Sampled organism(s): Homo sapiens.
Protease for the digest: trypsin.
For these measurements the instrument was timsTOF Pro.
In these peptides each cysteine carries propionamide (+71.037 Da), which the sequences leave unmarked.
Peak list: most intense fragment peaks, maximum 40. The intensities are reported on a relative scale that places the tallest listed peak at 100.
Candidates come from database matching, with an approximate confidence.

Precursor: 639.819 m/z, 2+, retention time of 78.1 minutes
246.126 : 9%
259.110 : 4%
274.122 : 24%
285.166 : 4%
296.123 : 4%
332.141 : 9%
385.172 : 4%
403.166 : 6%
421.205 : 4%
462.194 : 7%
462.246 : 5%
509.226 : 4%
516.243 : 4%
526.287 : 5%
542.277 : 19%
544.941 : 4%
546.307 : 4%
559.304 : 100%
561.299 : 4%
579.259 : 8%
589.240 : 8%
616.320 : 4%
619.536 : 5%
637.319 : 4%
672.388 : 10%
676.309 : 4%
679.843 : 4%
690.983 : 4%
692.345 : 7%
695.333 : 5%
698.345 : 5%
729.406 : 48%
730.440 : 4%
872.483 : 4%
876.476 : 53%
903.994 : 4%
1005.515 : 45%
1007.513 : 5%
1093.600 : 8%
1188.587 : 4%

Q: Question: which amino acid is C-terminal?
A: That is arginine (R).

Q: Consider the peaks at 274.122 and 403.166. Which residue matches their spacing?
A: The distance between the peaks is 129.044, which fits the residue mass of glutamate (E), 129.043.

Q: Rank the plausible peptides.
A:
  SWEFGIPLCR 0.99

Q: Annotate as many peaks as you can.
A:
a2 246.126
b2 274.122
y2-NH3 332.141
b3 403.166
y3 462.246
y4-NH3 542.277
y4 559.304
b5-H2O 589.240
y5 672.388
y6 729.406
y7 876.476
y8 1005.515

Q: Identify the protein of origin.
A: Dedicator of cytokinesis protein 3 (DOCK3, Q8IZD9), residues 1306 to 1315.

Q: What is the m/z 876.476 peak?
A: The peak at m/z 876.476 comes from y7, that is, the last 7 residues (FGIPLCR), charge 1+.

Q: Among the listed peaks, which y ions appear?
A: y3, y4, y5, y6, y7 and y8.